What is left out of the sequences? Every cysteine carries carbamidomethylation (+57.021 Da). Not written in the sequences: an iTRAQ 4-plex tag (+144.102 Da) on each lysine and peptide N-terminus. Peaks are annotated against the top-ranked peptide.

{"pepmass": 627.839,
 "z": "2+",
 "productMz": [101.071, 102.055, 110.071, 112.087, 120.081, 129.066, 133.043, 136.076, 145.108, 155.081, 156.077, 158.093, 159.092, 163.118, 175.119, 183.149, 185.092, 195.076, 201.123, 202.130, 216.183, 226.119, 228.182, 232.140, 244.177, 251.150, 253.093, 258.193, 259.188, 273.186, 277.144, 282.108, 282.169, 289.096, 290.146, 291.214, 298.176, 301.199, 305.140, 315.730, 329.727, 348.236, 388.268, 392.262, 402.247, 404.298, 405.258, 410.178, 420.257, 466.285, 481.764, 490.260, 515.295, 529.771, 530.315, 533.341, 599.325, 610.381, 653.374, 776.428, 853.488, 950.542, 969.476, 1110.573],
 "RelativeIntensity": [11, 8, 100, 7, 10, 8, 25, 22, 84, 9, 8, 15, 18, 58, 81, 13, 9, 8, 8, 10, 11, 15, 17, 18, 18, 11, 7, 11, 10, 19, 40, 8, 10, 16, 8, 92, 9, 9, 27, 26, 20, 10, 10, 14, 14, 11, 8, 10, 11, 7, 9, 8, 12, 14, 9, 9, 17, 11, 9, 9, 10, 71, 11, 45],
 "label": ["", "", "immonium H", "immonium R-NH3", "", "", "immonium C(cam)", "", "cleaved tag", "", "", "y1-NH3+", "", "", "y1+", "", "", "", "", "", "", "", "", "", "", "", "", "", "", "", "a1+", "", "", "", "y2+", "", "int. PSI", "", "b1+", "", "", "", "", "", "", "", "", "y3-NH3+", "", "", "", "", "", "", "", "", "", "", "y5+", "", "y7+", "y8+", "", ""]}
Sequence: CPSIILHDR
Confidence: 99%
Molecular formula: C51[13C]3H91N16[15N]O15S; Bond coverage: 5 of 8; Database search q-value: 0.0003

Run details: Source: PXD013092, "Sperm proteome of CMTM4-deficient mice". This sample is of Mus musculus origin. Recorded for this sample: material: sperm; itraq mix: Cmtm4 knockout and wild type. The peptides come from proteins digested with trypsin. The mass spectrometer used for acquisition was Q Exactive.